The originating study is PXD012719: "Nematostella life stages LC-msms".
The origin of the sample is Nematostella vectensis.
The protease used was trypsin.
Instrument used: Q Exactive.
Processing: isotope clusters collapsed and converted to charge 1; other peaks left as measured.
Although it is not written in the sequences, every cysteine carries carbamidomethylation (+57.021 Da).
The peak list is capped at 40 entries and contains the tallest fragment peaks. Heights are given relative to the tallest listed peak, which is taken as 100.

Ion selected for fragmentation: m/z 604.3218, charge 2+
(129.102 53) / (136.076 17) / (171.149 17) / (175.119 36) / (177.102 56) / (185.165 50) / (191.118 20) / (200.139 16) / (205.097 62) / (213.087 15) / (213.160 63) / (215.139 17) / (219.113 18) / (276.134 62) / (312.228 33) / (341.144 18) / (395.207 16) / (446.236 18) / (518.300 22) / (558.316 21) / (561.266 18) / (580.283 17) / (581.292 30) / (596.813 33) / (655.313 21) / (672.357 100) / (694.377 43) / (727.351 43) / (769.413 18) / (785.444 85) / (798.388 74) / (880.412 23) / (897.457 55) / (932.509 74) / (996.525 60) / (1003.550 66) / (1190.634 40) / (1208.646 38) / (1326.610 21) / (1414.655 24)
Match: GFAFINFVHR (prob. 0.99)
PTMs: none; Calculated mass: 1206.6298 Da; Mass error: -0.6 ppm; Matched intensity: 37%; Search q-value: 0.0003; From protein: Eukaryotic translation initiation factor 3 subunit G (v1g171563, A7SKE9); Position in protein: 254-263; Measured neutral mass: 1206.629 Da
Labelled peaks:
m/z 175.119: y1
m/z 558.316: y4
m/z 672.357: y5
m/z 785.444: y6
m/z 932.509: y7
m/z 1003.550: y8
m/z 205.097: b2
m/z 276.134: b3
m/z 177.102: a2